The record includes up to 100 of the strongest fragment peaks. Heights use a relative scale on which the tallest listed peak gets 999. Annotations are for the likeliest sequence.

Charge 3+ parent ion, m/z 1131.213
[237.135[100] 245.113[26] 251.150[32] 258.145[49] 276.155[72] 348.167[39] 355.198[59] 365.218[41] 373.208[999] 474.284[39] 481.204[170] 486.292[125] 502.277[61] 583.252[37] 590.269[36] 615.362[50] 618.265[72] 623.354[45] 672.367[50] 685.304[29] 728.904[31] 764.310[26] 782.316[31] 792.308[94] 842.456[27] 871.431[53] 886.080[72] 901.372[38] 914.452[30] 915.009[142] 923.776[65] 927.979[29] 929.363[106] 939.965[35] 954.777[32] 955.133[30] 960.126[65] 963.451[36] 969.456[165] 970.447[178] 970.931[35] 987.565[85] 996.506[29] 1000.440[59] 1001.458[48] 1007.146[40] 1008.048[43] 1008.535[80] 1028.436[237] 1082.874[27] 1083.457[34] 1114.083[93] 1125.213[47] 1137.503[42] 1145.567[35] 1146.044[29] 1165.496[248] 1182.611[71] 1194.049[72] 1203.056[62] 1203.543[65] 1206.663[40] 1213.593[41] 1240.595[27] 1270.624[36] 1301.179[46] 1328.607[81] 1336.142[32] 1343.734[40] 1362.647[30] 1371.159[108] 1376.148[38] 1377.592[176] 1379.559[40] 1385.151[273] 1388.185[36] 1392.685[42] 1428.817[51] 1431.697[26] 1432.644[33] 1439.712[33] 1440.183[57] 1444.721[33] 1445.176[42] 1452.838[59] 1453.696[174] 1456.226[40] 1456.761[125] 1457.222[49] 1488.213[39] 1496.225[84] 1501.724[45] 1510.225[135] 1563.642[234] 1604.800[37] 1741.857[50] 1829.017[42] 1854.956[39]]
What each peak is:
ion	m/z
b2	237.135
internal IH	251.150
y2-H2O	258.145
y2	276.155
b3-H2O	348.167
y3-H2O	355.198
internal PPVA	365.218
y3	373.208
b4	481.204
y4	486.292
internal PPGIH	502.277
b9(2+)	583.252
a5	590.269
internal PPGIHI	615.362
b5	618.265
y5	623.354
a6	764.310
b13(2+)	782.316
b6	792.308
a7	901.372
y17(2+)	915.009
b7	929.363
y9	987.565
a8	1000.440
y19(2+)	1008.048
b8	1028.436
y21(2+)	1114.083
p-H2O(3+)	1125.213
a9	1137.503
b9	1165.496
y22(2+)	1182.611
b21-H2O(2+)	1194.049
b21(2+)	1203.056
b24(2+)	1328.607
b25-H2O(2+)	1376.148
b11	1377.592
b25(2+)	1385.151
b26-NH3(2+)	1445.176
y14	1452.838
b26(2+)	1453.696
y26(2+)	1456.226
b27-NH3(2+)	1501.724
b27(2+)	1510.225
b13	1563.642
y17	1829.017
Leading candidate: HVEDHC[Propionamide]HVHPDADGYRPPVATPPGIHIPEK (0.90)
PTMs: propionamide on C6; Monoisotopic mass: 3390.6316 Da; Share of listed intensity explained: 65%; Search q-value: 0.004; Neutral mass: 3390.617 Da

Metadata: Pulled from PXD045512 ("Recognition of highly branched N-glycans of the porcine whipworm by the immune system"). Source organism: Trichuris suis. The peptides result from digestion with trypsin. Spectra from Q Exactive.